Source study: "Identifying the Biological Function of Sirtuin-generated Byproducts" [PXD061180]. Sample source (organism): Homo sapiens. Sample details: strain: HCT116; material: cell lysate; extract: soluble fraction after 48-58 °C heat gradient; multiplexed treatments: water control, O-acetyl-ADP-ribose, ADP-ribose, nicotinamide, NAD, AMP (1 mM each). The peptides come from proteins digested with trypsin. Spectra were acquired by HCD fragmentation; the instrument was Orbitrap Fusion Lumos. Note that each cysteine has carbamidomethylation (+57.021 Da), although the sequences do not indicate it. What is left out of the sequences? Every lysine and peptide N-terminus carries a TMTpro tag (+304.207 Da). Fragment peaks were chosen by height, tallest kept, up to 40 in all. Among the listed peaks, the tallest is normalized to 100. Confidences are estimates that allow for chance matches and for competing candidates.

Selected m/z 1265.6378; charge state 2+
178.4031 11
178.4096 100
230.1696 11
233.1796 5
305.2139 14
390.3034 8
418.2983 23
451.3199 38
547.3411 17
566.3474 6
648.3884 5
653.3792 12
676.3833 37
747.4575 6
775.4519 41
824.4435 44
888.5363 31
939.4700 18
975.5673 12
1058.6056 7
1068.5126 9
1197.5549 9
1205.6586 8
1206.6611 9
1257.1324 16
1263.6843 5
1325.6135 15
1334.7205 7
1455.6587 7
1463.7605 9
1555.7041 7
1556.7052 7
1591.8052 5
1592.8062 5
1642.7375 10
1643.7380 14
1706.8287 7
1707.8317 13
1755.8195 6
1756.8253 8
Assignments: 451.3199 is y1; 566.3474 is y2; 653.3792 is y3; 824.4435 is y5; 939.4700 is y6; 1068.5126 is y7; 1197.5549 is y8; 1325.6135 is y10; 1555.7041 is y12; 1642.7375 is y13; 1755.8195 is y14; 418.2983 is b1; 547.3411 is b2; 676.3833 is b3; 775.4519 is b4; 888.5363 is b5; 975.5673 is b6; 1205.6586 is b8; 1591.8052 is b12; 1706.8287 is b13; 1058.6056 is b7-H2O; 390.3034 is a1; 648.3884 is a3; 747.4575 is a4; 1257.1324 is parent-NH3++; 305.2139 is cleaved tag; 1206.6611 is b8 iso1; 1556.7052 is y12 iso1; 1592.8062 is b12 iso1; 1643.7380 is y13 iso1; 1756.8253 is y14 iso1
Sequences that fit:
* LEEVLSTEGAEEN[+0.9840]GNSDK [very high, 99%]
Molecular formula: C93[13C]14H174N22[15N]4O43; Calculated monoisotopic mass: 2529.2579 Da; Precursor error: +1.2 ppm; Share of listed intensity explained: 73%; Backbone bonds with an ion: 14 of 17; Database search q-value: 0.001; From protein: Protein phosphatase 1G (PPM1G, O15355); Organism: Homo sapiens; Order not fixed by the main ion series: T7-E8, G9-A10, G14-N15